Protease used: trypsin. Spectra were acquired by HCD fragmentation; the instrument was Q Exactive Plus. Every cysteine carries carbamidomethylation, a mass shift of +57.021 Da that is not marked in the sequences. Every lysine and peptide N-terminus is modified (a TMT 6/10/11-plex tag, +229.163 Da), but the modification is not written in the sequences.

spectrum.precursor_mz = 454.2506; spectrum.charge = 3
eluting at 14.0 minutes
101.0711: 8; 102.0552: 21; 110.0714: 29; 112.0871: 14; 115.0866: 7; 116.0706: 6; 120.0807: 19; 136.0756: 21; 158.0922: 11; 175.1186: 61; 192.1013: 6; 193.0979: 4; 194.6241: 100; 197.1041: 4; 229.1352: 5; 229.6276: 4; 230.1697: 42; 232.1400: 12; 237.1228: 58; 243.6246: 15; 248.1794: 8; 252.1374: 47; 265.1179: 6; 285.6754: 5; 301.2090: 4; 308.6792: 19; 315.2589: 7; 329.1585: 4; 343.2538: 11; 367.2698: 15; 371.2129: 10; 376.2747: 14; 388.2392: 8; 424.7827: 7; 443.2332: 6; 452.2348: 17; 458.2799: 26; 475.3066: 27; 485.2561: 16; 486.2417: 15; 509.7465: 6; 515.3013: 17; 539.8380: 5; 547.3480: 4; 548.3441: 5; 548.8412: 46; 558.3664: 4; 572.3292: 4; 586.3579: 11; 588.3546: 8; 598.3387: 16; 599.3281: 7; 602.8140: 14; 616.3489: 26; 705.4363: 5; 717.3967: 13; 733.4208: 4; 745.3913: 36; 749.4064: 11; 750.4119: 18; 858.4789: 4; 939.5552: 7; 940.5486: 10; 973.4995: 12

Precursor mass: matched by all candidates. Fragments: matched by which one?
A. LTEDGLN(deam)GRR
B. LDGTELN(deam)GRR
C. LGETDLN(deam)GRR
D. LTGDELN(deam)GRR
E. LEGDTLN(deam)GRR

Answer: B (LDGTELN(deam)GRR). b and y ion matches: 11 for A, 14 for B, 11 for C, 11 for D and 12 for E.

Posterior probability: 99%
Peak labels: immonium E 102.0552 | immonium R-NH3 112.0871 | y1-NH3 158.0922 | y1 175.1186 | y3^2 194.6241 | tag ion 230.1697 | y4-NH3^2 243.6246 | y4^2 252.1374 | y5^2 308.6792 | a1 315.2589 | int N(deam)GR 329.1585 | b1 343.2538 | y3-NH3 371.2129 | y3 388.2392 | y8-H2O^2 443.2332 | y8^2 452.2348 | b2 458.2799 | y4-H2O 485.2561 | y4-NH3 486.2417 | y9^2 509.7465 | b3 515.3013 | a4 588.3546 | b4-H2O 598.3387 | y5-NH3 599.3281 | b4 616.3489 | a5 717.3967 | b5 745.3913 | b6 858.4789 | b7 973.4995